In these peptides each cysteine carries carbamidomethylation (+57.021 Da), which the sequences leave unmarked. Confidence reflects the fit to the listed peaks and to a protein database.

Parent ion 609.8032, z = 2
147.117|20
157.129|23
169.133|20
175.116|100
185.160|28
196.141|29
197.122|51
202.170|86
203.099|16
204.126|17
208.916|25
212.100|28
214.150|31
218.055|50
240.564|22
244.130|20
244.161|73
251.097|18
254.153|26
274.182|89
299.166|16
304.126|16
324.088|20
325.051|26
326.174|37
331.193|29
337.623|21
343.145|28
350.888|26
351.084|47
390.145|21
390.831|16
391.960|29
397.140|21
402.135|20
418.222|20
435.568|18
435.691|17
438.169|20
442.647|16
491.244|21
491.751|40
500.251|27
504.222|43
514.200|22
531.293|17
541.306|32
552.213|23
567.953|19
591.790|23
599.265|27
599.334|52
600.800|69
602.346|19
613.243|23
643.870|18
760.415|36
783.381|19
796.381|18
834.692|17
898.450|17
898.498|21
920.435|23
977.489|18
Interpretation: QLGCGTALSSPK
Reliability: secure
Theoretical neutral mass: 1217.6074 Da
Intensity explained: 21%
Bond coverage: 8 of 11
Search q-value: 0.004
Measured neutral mass: 1217.592 Da
Annotation:
- a2, 214.15
- y2, 244.16
- b3, 299.17
- y3, 331.19
- y4, 418.22
- y5, 531.29
- b6-H2O, 599.27
- parent-H2O^2, 600.80
- y6, 602.35
- y8, 760.42
- b8-H2O, 783.38
- y9, 920.44
- y10, 977.49

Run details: Source organism: Gallus gallus. Laying hens under chronic cyclic heat stress were raised at low or high stocking density and fed diets with 0, 74 or 148 g/kg germinated paddy rice in a 2 × 3 factorial design. Serum was sampled at 0, 7 and 14 weeks and analysed by shotgun proteomics to find proteins responding to density and diet. Sample conditions: strain: Hy-line Brown; material: serum; heat stress: chronic cyclic 27-35 °C; method: nanoLC-MS/MS Q-TOF positive mode. Proteolytic enzyme: trypsin.